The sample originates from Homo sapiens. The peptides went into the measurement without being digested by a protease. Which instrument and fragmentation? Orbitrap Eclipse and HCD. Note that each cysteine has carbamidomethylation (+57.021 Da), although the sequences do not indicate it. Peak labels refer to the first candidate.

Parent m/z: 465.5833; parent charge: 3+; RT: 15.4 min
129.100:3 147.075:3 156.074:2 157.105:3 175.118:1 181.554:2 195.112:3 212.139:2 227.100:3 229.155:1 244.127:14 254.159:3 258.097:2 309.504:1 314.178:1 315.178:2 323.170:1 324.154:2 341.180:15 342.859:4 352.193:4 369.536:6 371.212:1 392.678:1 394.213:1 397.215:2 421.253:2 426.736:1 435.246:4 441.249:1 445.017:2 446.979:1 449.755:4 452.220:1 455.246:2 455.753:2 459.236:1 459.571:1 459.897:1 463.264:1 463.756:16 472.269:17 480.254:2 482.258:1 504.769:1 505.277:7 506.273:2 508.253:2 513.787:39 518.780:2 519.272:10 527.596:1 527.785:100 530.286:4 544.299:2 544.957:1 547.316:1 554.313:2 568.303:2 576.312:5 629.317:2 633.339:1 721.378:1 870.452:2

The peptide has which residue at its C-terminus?
Residue: glutamine (Q).

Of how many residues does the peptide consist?
Residues: 12.

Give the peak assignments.
147.075 [y1 +Q], 244.127 [y2 +P], 341.180 [y3 +P], 254.159 [b2 +RP], 547.316 [b4 +HR], 371.212 [b6 2+ +PP], 435.246 [b7 2+ +Q], 463.756 [b8 2+ +G], 527.785 [b9 2+ +Q], 576.312 [b10 2+ +P], 227.100 [y2-NH3], 323.170 [y3-H2O], 324.154 [y3-NH3], 452.220 [y4-NH3], 530.286 [b4-NH3], 314.178 [b5-NH3 2+], 426.736 [b7-NH3 2+], 455.246 [b8-NH3 2+], 518.780 [b9-H2O 2+], 519.272 [b9-NH3 2+], 459.571 [precursor-H2O 3+], 195.112 [internal PP]

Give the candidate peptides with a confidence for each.
#1 RPHRPPQGQPPQ (secure)

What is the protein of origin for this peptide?
Basic salivary proline-rich protein 3 (PRB3, Q04118), residues 340 to 351.